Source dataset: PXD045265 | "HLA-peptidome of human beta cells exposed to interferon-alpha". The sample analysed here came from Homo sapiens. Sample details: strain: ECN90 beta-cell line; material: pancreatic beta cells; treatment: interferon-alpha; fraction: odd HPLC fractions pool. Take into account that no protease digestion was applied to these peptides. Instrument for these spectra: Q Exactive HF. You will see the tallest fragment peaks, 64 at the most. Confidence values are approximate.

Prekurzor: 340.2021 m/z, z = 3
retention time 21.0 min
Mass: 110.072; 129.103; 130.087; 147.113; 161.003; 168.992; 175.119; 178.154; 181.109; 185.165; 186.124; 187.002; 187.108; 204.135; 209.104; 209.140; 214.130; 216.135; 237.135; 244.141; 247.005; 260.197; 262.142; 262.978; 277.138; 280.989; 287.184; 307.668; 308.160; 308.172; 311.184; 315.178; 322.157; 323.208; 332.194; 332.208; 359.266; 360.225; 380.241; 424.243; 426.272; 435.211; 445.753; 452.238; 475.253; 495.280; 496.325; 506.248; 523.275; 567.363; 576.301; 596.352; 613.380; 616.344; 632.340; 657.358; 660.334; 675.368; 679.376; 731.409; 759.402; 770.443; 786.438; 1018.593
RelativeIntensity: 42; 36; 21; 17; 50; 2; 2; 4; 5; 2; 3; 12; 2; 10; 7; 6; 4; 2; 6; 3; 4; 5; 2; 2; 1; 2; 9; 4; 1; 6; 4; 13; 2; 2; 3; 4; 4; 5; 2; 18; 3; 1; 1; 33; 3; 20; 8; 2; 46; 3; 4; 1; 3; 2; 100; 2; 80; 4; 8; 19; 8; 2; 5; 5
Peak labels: 110.072 (imm H) | 129.103 (y1-H2O) | 130.087 (y1-NH3) | 147.113 (y1) | 181.109 (int(AH-CO)) | 209.104 (int(AH)) | 209.140 (int(HV-CO)) | 237.135 (int(HV)) | 244.141 (b2) | 260.197 (y2) | 262.142 (b5(2+)) | 287.184 (a3) | 308.172 (int(AHV)) | 315.178 (b3) | 322.157 (b6-NH3(2+)) | 359.266 (y3) | 424.243 (a4) | 435.211 (b4-NH3) | 452.238 (b4) | 495.280 (a5) | 496.325 (y4) | 506.248 (b5-NH3) | 523.275 (b5) | 567.363 (y5) | 632.340 (a6) | 660.334 (b6) | 731.409 (a7) | 759.402 (b7) | 1018.593 (prec)
Peptide: RSAHAHVLK (high, 99%)
Modified residues: none
Molecular formula: C44H75N17O11
Cleavages seen: 7 of 8
Protein match: DNA-binding protein RFX5 (RFX5, P48382)
Residues: 239-247
Organism: Homo sapiens
Neutral mass: 1017.584 Da
Stretches of unproven order: R1-S2